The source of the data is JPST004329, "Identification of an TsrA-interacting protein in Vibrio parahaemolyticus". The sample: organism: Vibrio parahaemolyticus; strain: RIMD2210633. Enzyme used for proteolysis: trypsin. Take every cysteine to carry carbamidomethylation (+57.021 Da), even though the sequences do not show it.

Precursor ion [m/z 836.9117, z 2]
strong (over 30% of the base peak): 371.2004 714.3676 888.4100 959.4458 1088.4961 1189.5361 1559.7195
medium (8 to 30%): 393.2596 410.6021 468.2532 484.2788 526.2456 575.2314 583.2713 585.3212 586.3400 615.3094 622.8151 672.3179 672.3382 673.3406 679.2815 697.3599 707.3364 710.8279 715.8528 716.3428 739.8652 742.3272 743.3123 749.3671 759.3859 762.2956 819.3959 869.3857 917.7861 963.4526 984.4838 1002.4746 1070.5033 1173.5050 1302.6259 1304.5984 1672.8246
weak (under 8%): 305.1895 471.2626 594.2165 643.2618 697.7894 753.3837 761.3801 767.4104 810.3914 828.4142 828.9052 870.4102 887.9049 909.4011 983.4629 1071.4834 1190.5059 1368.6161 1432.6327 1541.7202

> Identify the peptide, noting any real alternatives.
LEQLTEAESGFYSAK [99%]

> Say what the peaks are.
468.2532 y4
615.3094 y5
672.3382 y6
888.4100 y8
959.4458 y9
1088.4961 y10
1189.5361 y11
1302.6259 y12
715.8528 y13^2
1559.7195 y14
484.2788 b4
585.3212 b5
714.3676 b6
1368.6161 b12
742.3272 y7-17
870.4102 y8-18
1071.4834 y10-17
707.3364 y13-17^2
1541.7202 y14-18
983.4629 b9-18

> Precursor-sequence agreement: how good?
The m/z calculates to 836.9069, so the error is +5.8 ppm.

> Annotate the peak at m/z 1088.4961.
That's y10 at m/z 1088.4961, in other words the last 10 residues (EAESGFYSAK), charge 1+.

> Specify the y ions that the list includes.
y4, y5, y6, y8, y9, y10, y11, y12, y13 and y14.

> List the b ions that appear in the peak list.
b4, b5, b6 and b12.